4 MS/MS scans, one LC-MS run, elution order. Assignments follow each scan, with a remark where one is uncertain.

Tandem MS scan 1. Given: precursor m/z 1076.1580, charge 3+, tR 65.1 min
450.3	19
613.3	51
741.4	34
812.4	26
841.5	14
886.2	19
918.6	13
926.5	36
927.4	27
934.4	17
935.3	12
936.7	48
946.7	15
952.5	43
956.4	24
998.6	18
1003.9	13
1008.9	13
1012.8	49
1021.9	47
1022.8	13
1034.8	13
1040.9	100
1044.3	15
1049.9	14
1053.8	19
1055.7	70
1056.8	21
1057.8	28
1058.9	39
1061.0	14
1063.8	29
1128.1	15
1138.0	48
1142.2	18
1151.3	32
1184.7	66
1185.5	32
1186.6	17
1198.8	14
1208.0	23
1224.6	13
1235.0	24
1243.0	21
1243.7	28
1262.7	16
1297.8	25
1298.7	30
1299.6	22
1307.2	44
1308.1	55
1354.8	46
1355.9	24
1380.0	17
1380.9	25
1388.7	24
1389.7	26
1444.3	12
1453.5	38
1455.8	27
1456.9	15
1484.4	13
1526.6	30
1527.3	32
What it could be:
1) C(+57.02)NTTPHQIPQEEYTATGLEENAQYQFR isolated at M+1 | 85%
Mods: carbamidomethylation on C1 | Backbone bonds with an ion: 12 of 26 | Observed mass: 3225.452 Da (M+1 peak)
Marked peaks: y3+ 450.3, y4+ 613.3, y5+ 741.4, y6+ 812.4, b14-H2O++ 841.5, b15++ 886.2, y7+ 926.5, y7+ M+1 927.4, b16++ 936.7, b8+ 952.5, b18++ 1021.9, y8+ 1055.7, y8+ M+1 1056.8, y19++ 1138.0, y9+ 1184.7, y9+ M+1 1185.5, b21-H2O++ 1198.8, b22++ 1243.0, y10+ 1297.8, b23++ 1307.2, y11+ 1354.8, y11+ M+1 1355.9, b24++ 1388.7, y12+ 1455.8, y12+ M+1 1456.9, b26++ 1526.6

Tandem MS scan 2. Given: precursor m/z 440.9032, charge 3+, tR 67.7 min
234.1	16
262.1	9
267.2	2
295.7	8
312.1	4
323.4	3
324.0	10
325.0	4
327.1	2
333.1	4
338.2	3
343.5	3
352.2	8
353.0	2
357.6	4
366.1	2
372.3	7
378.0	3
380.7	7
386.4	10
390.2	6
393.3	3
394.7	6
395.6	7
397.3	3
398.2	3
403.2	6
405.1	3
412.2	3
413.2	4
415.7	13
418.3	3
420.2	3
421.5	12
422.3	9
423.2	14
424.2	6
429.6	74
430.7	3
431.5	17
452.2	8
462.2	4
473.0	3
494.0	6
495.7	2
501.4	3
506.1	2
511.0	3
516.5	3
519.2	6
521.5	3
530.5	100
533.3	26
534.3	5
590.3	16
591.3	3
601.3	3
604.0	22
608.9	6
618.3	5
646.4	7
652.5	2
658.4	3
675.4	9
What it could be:
1) NFDK(+57.02)ILAEWK | 65%
Observed mass: 1319.688 Da
Marked peaks: a2+ 234.1, b2+ 262.1, y5++ 324.0, y2+ 333.1, b7-H2O++ 421.5, y3+ 462.2, y8++ 530.5, y4+ 533.3, y4+ M+1 534.3, y9++ 604.0, y5+ 646.4, b5+ 675.4

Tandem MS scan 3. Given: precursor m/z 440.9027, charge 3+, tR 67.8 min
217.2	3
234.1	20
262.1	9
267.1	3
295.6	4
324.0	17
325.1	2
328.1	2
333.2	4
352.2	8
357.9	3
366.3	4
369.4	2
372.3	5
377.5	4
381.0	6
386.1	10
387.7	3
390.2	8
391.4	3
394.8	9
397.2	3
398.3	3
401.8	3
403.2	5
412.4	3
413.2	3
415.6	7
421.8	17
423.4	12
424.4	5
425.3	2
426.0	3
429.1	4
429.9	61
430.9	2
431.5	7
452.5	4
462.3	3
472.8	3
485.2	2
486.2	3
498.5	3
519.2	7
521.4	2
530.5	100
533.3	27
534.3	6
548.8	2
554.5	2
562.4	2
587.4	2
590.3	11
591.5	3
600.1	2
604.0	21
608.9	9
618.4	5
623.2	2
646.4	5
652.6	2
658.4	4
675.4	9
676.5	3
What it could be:
1) NFDK(+57.02)ILAEWK | 70%
Observed mass: 1319.686 Da
Marked peaks: a2+ 234.1, b2+ 262.1, y5++ 324.0, y2+ 333.2, b6++ 394.8, b7++ 429.9, y3+ 462.3, y8++ 530.5, y4+ 533.3, y4+ M+1 534.3, b4+ 562.4, y9++ 604.0, y5+ 646.4, b5+ 675.4, b5+ M+1 676.5

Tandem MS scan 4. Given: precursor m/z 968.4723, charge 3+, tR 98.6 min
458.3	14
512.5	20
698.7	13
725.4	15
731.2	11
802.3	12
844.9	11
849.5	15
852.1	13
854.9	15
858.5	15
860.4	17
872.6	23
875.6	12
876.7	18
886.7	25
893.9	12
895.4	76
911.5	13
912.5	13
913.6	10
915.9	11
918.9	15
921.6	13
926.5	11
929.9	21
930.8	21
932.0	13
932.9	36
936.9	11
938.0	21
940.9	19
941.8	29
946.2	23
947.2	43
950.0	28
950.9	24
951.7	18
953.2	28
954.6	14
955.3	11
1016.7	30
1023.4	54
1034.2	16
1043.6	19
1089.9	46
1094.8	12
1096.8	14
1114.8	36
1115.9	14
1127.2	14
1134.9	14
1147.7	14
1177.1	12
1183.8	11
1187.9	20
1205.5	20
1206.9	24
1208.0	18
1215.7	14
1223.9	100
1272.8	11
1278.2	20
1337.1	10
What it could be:
1) LAAAMPVAFLEPELN(+0.98)EYNAC(+57.02)SVYTTK | 80%
Observed mass: 2902.395 Da
Marked peaks: b5+ 458.3, y4+ 512.5, y6+ 698.7, y7+ 858.5, b9+ 872.6, y15++ 895.4, y17++ 1016.7, b19++ 1023.4, y9+ 1043.6, y18++ 1089.9, b11+ 1114.8, b11+ M+1 1115.9, a12+ 1183.8, b22-H2O++ 1187.9, y10+ 1206.9, y10+ M+1 1208.0, y21++ 1223.9, b23++ 1278.2

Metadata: The analysed material came from Mus musculus. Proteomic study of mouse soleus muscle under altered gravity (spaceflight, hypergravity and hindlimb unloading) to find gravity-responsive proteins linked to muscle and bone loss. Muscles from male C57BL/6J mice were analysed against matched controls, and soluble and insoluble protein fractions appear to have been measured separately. enzyme=trypsin. MS2 spectra: CID, acquired on LTQ Orbitrap Elite. Fragment tolerance: 0.5 m/z.